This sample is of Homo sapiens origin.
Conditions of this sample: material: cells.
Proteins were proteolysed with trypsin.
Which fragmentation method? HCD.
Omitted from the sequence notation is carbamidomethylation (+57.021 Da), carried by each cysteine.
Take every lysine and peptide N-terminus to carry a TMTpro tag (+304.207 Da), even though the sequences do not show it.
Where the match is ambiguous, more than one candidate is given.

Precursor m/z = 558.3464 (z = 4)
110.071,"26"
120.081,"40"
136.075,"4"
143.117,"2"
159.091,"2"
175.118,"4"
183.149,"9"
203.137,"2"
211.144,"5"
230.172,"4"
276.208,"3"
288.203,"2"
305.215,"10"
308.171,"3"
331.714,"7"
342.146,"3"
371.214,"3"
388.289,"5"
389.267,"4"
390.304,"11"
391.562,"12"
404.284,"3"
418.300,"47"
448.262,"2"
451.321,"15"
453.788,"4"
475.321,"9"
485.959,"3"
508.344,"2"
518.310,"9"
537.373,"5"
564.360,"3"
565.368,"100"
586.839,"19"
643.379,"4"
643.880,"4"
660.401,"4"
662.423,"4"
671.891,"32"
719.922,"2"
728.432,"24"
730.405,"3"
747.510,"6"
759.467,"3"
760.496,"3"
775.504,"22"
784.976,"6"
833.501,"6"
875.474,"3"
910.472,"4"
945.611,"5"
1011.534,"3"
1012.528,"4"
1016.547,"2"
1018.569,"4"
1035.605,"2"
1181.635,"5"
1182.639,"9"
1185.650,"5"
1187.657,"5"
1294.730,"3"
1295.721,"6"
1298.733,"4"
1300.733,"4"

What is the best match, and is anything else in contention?
IFPLLGLHEEGLRK
Confidence: confident
Other candidates: -

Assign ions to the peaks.
ion	m/z
y1	451.32
y4(2+)	389.27
y5(2+)	453.79
y6	1035.61
y6(2+)	518.31
y7(2+)	586.84
y7(3+)	391.56
y8(2+)	643.38
y9(2+)	671.89
y9(3+)	448.26
y10(2+)	728.43
y10(3+)	485.96
y11(2+)	784.98
y12(2+)	833.50
b1	418.30
b2	565.37
b3	662.42
b4	775.50
b6	945.61
y4-NH3	760.50
y10-NH3(2+)	719.92
a1	390.30
a2	537.37
a4	747.51
int. PL-CO	183.15
int. PL	211.14
int. GLH	308.17
H immonium	110.07
F immonium	120.08
intact tag	305.22
y8(2+) 13C	643.88

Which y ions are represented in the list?
y1, y4, y5, y6, y7, y8, y9, y10, y11 and y12.

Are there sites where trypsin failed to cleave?
The missed-cleavage count is 1, with no cut after R13.